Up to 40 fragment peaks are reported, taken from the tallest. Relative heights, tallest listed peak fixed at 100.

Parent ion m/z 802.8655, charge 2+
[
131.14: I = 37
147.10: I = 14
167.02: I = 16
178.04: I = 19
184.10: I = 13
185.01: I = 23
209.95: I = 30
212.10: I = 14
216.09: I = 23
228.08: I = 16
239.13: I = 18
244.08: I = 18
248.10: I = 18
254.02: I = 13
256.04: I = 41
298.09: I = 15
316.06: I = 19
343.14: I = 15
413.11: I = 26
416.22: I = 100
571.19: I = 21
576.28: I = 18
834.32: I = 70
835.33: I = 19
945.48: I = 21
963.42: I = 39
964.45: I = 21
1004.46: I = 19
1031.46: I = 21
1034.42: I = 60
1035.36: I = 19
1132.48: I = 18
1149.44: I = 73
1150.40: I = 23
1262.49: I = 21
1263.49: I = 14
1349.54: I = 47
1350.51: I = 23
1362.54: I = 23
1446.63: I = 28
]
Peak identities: 416.22 (y4), 1149.44 (y11), 834.32 (y8), 1034.42 (y10), 1349.54 (y13), 256.04 (b2), 963.42 (y9), 131.14 (a1), 1446.63 (y14), 1150.40 (y11 M+1), 1350.51 (y13 M+1), 964.45 (y9 M+1), 571.19 (b5), 1262.49 (y12), 835.33 (y8 M+1), 1035.36 (y10 M+1), 248.10 (y2), 1132.48 (y11-NH3), 576.28 (y5), 228.08 (a2), 343.14 (b3), 1263.49 (y12 M+1), 147.10 (y1)
Top candidate: [Carbamidomethyl]-TPSLDAEGSNC[Carbamidomethyl]PATK
Match probability: 0.55

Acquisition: The digestion used trypsin. Fragmentation type: HCD. Expect fragment mass errors of up to 0.5 m/z.